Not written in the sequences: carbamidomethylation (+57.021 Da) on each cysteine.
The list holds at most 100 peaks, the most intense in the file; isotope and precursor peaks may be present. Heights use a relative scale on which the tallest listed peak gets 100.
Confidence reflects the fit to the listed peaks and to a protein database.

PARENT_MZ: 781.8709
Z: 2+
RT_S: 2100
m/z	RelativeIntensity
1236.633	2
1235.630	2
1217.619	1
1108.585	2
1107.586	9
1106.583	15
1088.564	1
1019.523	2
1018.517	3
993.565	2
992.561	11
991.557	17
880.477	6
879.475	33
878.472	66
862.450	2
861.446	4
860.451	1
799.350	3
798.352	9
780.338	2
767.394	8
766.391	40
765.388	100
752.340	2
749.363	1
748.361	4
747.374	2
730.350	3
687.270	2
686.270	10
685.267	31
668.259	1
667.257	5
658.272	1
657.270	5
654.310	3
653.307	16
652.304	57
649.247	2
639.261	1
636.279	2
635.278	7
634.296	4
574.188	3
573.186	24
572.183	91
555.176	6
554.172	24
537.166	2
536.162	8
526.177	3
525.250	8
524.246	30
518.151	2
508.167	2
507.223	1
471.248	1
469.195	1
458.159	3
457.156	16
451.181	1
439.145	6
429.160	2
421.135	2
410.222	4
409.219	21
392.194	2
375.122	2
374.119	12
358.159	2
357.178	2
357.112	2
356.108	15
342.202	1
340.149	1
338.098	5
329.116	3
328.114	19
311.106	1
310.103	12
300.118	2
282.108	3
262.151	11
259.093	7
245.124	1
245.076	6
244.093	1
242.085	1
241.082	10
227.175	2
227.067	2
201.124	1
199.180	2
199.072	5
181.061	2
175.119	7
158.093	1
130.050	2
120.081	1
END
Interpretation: (pyro)-QSEEDLLLQDFSR
Assignment confidence: very strong
Modifications: cyclisation to pyroglutamate on the N-terminus
Error: +0.8 ppm
Intensity explained: 95%
Bond coverage: 11 of 12
Taxon: Homo sapiens
Observed mass: 1561.727 Da
Residues the ladder does not order: Q1-S2
Peaks accounted for:
765.39 y6
572.18 b5
878.47 y7
652.30 y5
766.39 y6 M+1
879.48 y7 M+1
685.27 b6
524.25 y4
573.19 b5 M+1
554.17 b5-18
409.22 y3
328.11 b3
991.56 y8
653.31 y5 M+1
457.16 b4
1106.58 y9
356.11 internal EED-18
310.10 b3-18
374.12 internal EED
262.15 y2
992.56 y8 M+1
686.27 b6 M+1
241.08 internal EE-18
1107.59 y9 M+1
798.35 b7
525.25 y4 M+1
767.39 y6 M+2
259.09 internal EE
635.28 y5-17
175.12 y1
880.48 y7 M+2
245.08 internal ED
555.18 b5-18 M+1
439.15 b4-18
667.26 b6-18
199.07 b2
657.27 a6
634.30 y5-18
861.45 y7-17
410.22 y3 M+1
748.36 y6-17
799.35 b7 M+1
458.16 b4 M+1
574.19 b5 M+2
329.12 b3 M+1
654.31 y5 M+2
993.57 y8 M+2
358.16 internal EDL
1235.63 y10
357.11 internal EED-18 M+1
1108.59 y9 M+2
862.45 y7-17 M+1
181.06 b2-18
375.12 internal EED M+1
687.27 b6 M+2
300.12 a3
227.07 internal ED-18
429.16 a4
357.18 internal LQD
1236.63 y10 M+1
227.18 internal LL
199.18 internal LL-28
636.28 y5-17 M+1
392.19 y3-17
747.37 y6-18
120.08 imm. F
245.12 y2-17
668.26 b6-18 M+1
242.09 internal EE-18 M+1
749.36 y6-17 M+1
1217.62 y10-18
1088.56 y9-18
342.20 internal DLL
244.09 internal QD
507.22 y4-17
658.27 a6 M+1
311.11 b3-18 M+1
340.15 internal EDL-18
158.09 y1-17

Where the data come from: Derived from Homo sapiens. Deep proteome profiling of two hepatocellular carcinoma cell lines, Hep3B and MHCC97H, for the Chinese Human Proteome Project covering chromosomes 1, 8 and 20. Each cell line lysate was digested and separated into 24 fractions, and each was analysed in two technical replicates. Sample conditions: run type: fraction series; strain: Hep3B; material: cells; health: hepatocellular carcinoma; method: Q Exactive, data-dependent LC-MS/MS; fraction: fraction 22. Fragmentation by HCD.